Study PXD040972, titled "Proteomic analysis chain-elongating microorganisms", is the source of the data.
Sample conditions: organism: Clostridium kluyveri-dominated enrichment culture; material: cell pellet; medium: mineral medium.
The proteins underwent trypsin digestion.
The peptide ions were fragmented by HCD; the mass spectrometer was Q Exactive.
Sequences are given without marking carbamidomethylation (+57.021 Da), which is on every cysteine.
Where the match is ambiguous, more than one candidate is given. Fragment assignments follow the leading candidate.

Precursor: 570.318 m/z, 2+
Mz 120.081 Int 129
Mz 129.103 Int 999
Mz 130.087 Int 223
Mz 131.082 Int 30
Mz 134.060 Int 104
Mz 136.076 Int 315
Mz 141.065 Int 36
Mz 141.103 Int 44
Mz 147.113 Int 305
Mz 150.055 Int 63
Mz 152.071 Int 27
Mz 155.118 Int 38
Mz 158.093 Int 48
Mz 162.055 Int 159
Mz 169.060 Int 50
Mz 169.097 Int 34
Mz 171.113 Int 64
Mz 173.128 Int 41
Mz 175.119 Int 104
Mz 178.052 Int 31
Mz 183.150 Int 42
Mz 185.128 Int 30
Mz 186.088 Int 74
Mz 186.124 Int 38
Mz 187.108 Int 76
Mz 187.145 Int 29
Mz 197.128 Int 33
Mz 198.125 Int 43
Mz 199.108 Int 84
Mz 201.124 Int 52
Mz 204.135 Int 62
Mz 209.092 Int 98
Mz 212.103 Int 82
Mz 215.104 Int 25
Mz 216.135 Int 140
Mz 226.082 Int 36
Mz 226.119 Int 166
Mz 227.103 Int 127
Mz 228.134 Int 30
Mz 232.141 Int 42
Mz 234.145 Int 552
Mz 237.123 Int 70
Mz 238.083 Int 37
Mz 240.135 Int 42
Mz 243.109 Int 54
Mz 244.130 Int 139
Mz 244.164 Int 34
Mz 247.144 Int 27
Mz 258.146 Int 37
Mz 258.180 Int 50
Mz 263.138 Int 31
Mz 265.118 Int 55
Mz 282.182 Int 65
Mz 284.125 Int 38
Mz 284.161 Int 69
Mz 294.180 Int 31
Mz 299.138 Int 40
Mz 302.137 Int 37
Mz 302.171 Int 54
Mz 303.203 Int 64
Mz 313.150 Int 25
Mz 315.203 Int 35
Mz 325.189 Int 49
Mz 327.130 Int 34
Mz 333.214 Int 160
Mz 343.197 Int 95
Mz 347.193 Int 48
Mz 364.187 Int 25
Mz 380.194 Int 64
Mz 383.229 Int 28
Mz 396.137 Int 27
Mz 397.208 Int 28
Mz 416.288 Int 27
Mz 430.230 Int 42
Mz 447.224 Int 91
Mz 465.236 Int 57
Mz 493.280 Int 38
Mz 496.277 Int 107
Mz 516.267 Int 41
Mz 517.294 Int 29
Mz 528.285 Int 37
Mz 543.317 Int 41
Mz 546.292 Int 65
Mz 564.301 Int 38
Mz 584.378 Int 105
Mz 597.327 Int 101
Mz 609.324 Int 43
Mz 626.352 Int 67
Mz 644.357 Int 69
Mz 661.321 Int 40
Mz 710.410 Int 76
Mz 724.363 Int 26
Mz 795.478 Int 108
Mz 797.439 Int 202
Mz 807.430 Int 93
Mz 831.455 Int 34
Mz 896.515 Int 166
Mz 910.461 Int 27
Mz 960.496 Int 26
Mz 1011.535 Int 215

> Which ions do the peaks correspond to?
m/z 129.103: y1-H2O
m/z 130.087: y1-NH3
m/z 136.076: imm(Y)
m/z 147.113: y1
m/z 169.097: int(VS-H2O)
m/z 173.128: int(SL-CO)
m/z 187.108: int(VS)
m/z 201.124: int(SL)
m/z 215.104: int(DV)
m/z 216.135: a2
m/z 226.119: b2-H2O
m/z 227.103: b2-NH3
m/z 234.145: y2
m/z 237.123: int(TY-CO)
m/z 244.130: b2
m/z 263.138: int(YV)
m/z 265.118: int(TY)
m/z 284.125: int(DVS-H2O)
m/z 284.161: int(SLT-H2O)
m/z 302.137: int(DVS)
m/z 302.171: int(SLT)
m/z 315.203: a3
m/z 325.189: b3-H2O
m/z 333.214: y3
m/z 343.197: b3
m/z 347.193: y6-NH3^2+
m/z 364.187: int(TYV)
m/z 430.230: b4
m/z 465.236: int(SLTY)
m/z 496.277: y4
m/z 543.317: b5
m/z 597.327: y5
m/z 626.352: b6-H2O
m/z 644.357: b6
m/z 710.410: y6
m/z 797.439: y7
m/z 807.430: b7
m/z 896.515: y8
m/z 1011.535: y9

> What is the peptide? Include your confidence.
KDVSLTYVSK
Estimated probability: 99%

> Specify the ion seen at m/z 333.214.
That peak, m/z 333.214, is y3: the last 3 residues (VSK), charge 1+.

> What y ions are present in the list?
y1, y2, y3, y4, y5, y6, y7, y8 and y9.

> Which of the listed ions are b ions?
b2, b3, b4, b5, b6 and b7.

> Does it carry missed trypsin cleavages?
Missed after K1; count 1.